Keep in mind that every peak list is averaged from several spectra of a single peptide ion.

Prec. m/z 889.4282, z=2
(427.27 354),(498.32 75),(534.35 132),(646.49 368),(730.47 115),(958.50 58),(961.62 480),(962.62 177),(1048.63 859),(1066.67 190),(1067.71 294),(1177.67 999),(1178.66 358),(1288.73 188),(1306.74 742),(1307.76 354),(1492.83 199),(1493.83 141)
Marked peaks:
  646.49 y6
  730.47 b6
  961.62 y9
  962.62 y9 M+1
  1048.63 y10
  1177.67 y11
  1178.66 y11 M+1
  1288.73 y12-H2O
  1306.74 y12
  1307.76 y12 M+1
  1492.83 y13
  1493.83 y13 M+1
Candidates, best first:
1. GVEWEESSDLLEVASK (90%)
Elemental formula: C77H120N18O30 | Calculated mass: 1776.8418 Da | Order not fixed by the main ion series: G1-E3, S8-L10, L11-K16

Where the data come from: The origin of the sample is Zea mays. The spectra were recorded with HCD fragmentation. Fragment m/z values are accurate only to about 0.5.